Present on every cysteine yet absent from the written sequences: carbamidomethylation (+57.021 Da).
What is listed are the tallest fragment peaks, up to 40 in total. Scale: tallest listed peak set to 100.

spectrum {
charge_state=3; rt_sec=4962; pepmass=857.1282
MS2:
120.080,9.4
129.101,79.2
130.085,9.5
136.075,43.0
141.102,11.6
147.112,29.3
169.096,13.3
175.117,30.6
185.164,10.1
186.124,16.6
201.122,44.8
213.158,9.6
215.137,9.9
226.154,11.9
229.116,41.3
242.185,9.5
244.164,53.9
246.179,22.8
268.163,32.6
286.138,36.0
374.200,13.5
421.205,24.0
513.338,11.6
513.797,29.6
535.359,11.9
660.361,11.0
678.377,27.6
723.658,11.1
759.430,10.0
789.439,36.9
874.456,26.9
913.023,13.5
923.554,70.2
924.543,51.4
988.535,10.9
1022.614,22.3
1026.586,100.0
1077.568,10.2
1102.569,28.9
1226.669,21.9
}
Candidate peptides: {"KPEGIYSVIDLQAEPAVVKELDR": "90%"}
Explained intensity: 36%; Bond coverage: 8 of 22; Source protein: Small ribosomal subunit protein bS6 (rpsF, Q9X8U2); Taxon: Streptomyces coelicolor; Measured neutral mass: 2568.363 Da; Order not fixed by the main ion series: K1-P2, E3-V8, I9-D10, L11-Q12, A13-E14, P15-V17, K19-D22
Fragment assignments: 136.08 -> immonium Y | 169.10 -> b3-18^2 | 175.12 -> y1 | 226.15 -> b2 | 268.16 -> PAV internal | 421.21 -> GIYS internal | 513.80 -> y9^2 | 660.36 -> y5 | 759.43 -> y6 | 874.46 -> b8 | 1026.59 -> y9 | 1102.57 -> b10 | 1226.67 -> y11
Another precursor seems to contribute: DLGYLKVPPGLVVDVK, 2+, precursor 856.50. Ions: 147.11 -> y1 | 229.12 -> b2 | 246.18 -> y2 | 286.14 -> b3 | 789.44 -> b7 | 923.55 -> y9 | 1022.61 -> y10

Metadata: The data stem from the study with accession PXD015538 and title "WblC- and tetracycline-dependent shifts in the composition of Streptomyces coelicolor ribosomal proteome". The sample was sourced from Streptomyces coelicolor A3(2). The sample: strain: A3(2); material: 70S ribosome fraction; genotype: wild type; treatment: untreated. The peptides come from proteins digested with trypsin. Instrument used: Q Exactive. Fragmentation used: HCD.